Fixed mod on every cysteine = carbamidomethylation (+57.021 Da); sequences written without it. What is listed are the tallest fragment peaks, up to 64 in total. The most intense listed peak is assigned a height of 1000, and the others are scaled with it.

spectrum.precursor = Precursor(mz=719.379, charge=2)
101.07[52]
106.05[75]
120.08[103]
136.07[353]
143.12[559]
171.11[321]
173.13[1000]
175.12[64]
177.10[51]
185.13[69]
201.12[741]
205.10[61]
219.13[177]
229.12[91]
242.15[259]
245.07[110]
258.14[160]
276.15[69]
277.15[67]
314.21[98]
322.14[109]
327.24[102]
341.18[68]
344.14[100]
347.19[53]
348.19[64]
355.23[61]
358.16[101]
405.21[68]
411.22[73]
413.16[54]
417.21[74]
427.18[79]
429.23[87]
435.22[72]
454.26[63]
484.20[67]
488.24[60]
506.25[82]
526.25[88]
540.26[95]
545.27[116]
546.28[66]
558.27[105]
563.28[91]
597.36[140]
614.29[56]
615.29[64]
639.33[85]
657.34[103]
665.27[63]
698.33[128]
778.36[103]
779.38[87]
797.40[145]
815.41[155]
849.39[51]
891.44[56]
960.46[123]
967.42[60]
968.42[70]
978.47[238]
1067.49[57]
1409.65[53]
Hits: {"SLIDEVSAYLAGIS": 0.99}
Mods: none
Share of listed intensity explained: 72%
Bonds covered: 11 of 13
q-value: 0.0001
Order taken from the database: S1-L2, S7-A8
Marked peaks: 106.05 [y1+] | 136.07 [imm(Y)] | 143.12 [int GI-CO] | 171.11 [int GI] | 173.13 [a2+] | 185.13 [int LA] | 201.12 [b2+] | 219.13 [y2+] | 229.12 [int ID] | 242.15 [int LAG] | 245.07 [int DE] | 258.14 [y3-H2O+] | 276.15 [y3+] | 277.15 [int YL] | 314.21 [b3+] | 322.14 [int SAY] | 344.14 [int DEV] | 347.19 [y4+] | 348.19 [int AYL] | 355.23 [int LAGI] | 358.16 [int IDE] | 405.21 [int YLAG] | 411.22 [b4-H2O+] | 429.23 [b4+] | 435.22 [int SAYL] | 540.26 [b5-H2O+] | 558.27 [b5+] | 639.33 [b6-H2O+] | 657.34 [b6+] | 797.40 [b8-H2O+] | 815.41 [b8+] | 960.46 [b9-H2O+] | 978.47 [b9+]

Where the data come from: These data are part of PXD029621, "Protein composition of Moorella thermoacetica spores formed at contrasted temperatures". The sample was obtained from Moorella thermoacetica ATCC 39073. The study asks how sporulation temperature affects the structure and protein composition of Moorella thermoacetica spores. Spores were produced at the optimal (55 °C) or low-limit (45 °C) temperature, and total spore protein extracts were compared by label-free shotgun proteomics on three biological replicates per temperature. Conditions of this sample: strain: ATCC 39073; material: spores; treatment: sporulation at 55 °C; medium: meat liver agar; extract: total spore protein extract. Peptides were generated by digestion with trypsin. Fragment spectra were generated by HCD and measured on Exactive Plus.